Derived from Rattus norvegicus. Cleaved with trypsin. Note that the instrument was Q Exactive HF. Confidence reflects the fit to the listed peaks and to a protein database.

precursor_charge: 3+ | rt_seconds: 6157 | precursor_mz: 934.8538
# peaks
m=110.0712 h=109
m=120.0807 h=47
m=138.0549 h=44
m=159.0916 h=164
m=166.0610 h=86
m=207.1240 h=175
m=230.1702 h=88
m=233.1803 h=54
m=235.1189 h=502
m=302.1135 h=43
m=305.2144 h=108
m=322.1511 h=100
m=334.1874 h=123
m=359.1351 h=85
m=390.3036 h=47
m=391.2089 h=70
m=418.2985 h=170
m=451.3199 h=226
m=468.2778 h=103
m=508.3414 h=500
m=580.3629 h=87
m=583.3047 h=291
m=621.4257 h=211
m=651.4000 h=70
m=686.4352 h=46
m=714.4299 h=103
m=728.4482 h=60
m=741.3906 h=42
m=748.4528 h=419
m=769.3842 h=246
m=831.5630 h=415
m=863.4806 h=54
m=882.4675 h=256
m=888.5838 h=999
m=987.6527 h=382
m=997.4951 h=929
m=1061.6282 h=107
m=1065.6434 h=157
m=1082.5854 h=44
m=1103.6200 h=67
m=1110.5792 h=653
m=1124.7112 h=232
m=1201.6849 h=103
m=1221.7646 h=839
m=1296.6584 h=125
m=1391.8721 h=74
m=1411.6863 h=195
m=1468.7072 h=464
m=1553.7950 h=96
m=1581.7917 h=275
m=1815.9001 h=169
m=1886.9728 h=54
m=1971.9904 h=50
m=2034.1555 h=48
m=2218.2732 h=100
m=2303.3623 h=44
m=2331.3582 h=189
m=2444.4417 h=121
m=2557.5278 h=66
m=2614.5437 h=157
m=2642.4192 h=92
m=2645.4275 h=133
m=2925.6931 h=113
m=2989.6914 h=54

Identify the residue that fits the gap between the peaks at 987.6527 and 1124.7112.
Difference 137.0585, in line with histidine (H) (residue mass 137.0589).

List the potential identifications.
(+304.21)-YDWLDIWDGIPHVGPLIGK(+304.21) - 0.99

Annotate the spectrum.
mz,ion
110.0712,imm H
159.0916,imm W
207.1240,int. PH-CO
235.1189,int. PH
302.1135,int. DW
305.2144,intact tag
334.1874,int. PHV
359.1351,int. WDG
391.2089,int. PHVG
451.3199,y1
468.2778,b1
508.3414,y2
583.3047,b2
621.4257,y3
741.3906,a3
769.3842,b3
831.5630,y5
882.4675,b4
888.5838,y6
987.6527,y7
997.4951,b5
1082.5854,a6
1110.5792,b6
1124.7112,y8
1221.7646,y9
1296.6584,b7
1391.8721,y11
1411.6863,b8
1468.7072,b9
1553.7950,a10
1581.7917,b10
1815.9001,b12
1971.9904,b14
2034.1555,y16